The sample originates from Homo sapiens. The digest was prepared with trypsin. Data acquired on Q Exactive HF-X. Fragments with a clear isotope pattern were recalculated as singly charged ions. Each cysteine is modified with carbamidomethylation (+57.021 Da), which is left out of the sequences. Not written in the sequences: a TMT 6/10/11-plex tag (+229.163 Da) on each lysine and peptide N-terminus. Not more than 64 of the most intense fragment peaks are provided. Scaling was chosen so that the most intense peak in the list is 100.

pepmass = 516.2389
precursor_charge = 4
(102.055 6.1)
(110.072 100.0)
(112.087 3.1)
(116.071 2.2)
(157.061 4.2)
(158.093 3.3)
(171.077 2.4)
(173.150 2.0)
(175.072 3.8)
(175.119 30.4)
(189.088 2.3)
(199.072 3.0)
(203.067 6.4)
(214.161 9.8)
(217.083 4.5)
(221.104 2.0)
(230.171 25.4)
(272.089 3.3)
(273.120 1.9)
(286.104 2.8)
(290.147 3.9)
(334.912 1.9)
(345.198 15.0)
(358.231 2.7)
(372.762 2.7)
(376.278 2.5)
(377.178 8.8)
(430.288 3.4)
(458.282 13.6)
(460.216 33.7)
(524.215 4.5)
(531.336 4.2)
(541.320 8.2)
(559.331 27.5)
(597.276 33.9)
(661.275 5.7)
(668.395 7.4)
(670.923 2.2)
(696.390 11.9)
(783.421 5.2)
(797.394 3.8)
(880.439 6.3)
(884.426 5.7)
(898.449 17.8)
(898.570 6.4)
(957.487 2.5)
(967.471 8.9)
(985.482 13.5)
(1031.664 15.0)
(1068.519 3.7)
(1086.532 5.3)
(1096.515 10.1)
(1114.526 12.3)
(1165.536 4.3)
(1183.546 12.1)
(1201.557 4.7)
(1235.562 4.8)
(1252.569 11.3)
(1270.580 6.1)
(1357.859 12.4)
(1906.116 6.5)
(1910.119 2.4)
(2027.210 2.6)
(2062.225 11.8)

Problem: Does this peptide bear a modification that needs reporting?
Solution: Yes. Modification list: oxidation on M13.

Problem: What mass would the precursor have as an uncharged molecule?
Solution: By the relation M = (m/z − 1.00728) × 4, M is 2060.926 Da.

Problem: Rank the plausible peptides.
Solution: DLTHSDSESSLHM[Oxidation]SDR, 99%

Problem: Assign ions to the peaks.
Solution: immonium E 102.06, immonium H 110.07, immonium R-NH3 112.09, int SS-H2O 157.06, y1-NH3 158.09, int SS 175.07, y1 175.12, int SE-CO 189.09, int SE-H2O 199.07, int SD 203.07, int SE 217.08, intact tag 230.17, y2-NH3 273.12, y2 290.15, b1 345.20, y3 377.18, a2 430.29, b2 458.28, y4-CH4SO 460.22, y4 524.22, a3 531.34, b3-H2O 541.32, b3 559.33, y5-CH4SO 597.28, y5 661.28, a4 668.40, b4 696.39, b5 783.42, y7-CH4SO 797.39, b6-H2O 880.44, y8-CH4SO 884.43, b6 898.45, a7 957.49, b7-H2O 967.47, b7 985.48, a8 1086.53, b8-H2O 1096.52, b8 1114.53, b9-H2O 1183.55, b9 1201.56, b10-H2O 1270.58

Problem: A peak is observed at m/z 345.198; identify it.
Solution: m/z 345.198 is b1: the first residue (D), charge 1+.

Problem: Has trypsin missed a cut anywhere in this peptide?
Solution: The peptide contains none.

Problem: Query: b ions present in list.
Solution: b1, b2, b3, b4, b5, b6, b7, b8 and b9.

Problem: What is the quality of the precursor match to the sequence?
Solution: The calculated m/z equals 516.2391; accordingly, the error equals -0.3 ppm.